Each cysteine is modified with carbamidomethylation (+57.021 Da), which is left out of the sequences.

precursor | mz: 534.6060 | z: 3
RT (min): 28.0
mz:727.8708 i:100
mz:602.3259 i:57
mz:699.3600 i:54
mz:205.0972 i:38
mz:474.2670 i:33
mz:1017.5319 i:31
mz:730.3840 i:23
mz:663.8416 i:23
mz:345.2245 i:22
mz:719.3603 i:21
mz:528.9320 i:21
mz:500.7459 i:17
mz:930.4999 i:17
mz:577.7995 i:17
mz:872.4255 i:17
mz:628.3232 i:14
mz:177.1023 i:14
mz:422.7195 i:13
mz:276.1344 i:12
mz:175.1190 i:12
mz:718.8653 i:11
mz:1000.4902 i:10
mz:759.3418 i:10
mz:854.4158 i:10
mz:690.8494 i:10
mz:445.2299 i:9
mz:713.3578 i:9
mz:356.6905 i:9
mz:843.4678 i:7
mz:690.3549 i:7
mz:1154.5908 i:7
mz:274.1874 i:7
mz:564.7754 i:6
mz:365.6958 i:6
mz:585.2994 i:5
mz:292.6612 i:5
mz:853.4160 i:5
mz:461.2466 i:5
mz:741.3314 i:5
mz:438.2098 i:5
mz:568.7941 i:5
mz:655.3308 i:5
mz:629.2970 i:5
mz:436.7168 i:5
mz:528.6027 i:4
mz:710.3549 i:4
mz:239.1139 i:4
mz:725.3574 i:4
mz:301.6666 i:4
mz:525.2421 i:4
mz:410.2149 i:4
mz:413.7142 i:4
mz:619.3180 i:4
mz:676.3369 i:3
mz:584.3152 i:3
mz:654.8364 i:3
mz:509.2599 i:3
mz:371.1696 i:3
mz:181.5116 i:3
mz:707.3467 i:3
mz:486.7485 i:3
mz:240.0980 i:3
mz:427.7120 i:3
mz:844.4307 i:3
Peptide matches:
* FGAATHSSLQQEAVR (secure)
PTMs: none; Molecular formula: C68H108N22O23; Calculated monoisotopic mass: 1600.7958 Da; Cleavages seen: 14 of 14; From protein: Uncharacterized protein (CHLRE_07g313900v5, A0A2K3DII5); Neutral mass: 1600.796 Da
Annotated peaks: y1 (175.12), a2 (177.10), b2 (205.10), int. TH (239.11), y2 (274.19), b3 (276.13), y5-18^2 (292.66), y5^2 (301.67), y3 (345.22), y6-18^2 (356.69), y6^2 (365.70), b8-18^2 (371.17), b9-18^2 (427.71), b9^2 (436.72), y4 (474.27), b10^2 (500.75), precursor-18^3 (528.60), precursor-17^3 (528.93), b11^2 (564.78), y10-18^2 (568.79), y10^2 (577.80), y5-18 (584.32), y5-17 (585.30), y5 (602.33), y11-18^2 (619.32), y11^2 (628.32), b12^2 (629.30), y12-18^2 (654.84), y12-17^2 (655.33), y12^2 (663.84), y13-18^2 (690.35), y13-17^2 (690.85), y13^2 (699.36), y6-17 (713.36), y14-18^2 (718.87), y14-17^2 (719.36), y14^2 (727.87), y6 (730.38), b8-18 (741.33), b8 (759.34), y7 (843.47), a9 (844.43), b9-18 (854.42), b9 (872.43), y8 (930.50), b10 (1000.49), y9 (1017.53), y10 (1154.59)

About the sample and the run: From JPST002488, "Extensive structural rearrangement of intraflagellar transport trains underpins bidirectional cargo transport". Organism: Chlamydomonas reinhardtii. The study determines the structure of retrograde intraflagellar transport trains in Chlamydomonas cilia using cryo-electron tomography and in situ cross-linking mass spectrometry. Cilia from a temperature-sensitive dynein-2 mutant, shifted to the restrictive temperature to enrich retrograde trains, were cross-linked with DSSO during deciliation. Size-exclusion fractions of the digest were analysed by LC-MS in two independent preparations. Experimental condition: strain: CC-4422 (dhc1b-3, mt+); genotype: dhc1b-3 temperature-sensitive dynein-2 heavy chain mutant; material: cilia; treatment: 34 °C for 10 hours, in situ DSSO cross-linking; medium: Tris-acetate-phosphate (TAP); extract: DSSO cross-linked peptides, size exclusion chromatography fraction; fraction: SEC B12. The protease here was trypsin. Run on Orbitrap Eclipse.